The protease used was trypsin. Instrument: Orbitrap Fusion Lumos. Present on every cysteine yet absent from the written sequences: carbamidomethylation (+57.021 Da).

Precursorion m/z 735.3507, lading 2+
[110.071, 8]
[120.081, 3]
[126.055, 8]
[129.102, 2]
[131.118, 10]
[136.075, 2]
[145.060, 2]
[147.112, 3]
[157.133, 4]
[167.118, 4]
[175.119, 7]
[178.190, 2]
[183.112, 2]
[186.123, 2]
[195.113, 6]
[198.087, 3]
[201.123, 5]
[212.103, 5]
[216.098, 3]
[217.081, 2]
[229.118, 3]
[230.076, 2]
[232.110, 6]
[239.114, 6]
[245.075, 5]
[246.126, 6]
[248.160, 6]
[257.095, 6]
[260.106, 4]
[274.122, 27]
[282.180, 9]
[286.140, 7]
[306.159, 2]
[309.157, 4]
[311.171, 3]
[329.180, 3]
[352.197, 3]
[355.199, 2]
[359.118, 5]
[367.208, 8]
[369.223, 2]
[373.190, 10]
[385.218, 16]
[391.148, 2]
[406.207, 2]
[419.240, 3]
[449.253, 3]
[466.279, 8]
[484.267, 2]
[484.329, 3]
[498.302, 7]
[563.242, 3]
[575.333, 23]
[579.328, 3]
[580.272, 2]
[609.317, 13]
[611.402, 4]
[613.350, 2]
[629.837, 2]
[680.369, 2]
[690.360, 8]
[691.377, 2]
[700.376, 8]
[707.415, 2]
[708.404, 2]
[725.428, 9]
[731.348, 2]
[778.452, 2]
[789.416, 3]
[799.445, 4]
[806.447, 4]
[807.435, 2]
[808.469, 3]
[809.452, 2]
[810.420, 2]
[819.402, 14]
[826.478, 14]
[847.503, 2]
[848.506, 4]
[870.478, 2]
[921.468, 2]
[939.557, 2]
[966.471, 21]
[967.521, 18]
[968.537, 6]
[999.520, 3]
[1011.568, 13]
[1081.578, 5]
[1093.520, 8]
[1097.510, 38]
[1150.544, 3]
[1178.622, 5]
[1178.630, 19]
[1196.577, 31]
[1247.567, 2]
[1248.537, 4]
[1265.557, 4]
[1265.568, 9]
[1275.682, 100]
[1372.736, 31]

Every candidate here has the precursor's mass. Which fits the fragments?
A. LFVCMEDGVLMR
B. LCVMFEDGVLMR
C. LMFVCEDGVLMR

B, peptide LCVMFEDGVLMR.

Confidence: 99%
Fragment matches: 175.119 y1, 306.159 y2, 419.240 y3, 575.333 y5, 690.360 y6, 819.402 y7, 966.471 y8, 1097.510 y9, 1196.577 y10, 274.122 b2, 373.190 b3, 246.126 a2, 391.148 internal CVM, 120.081 imm. F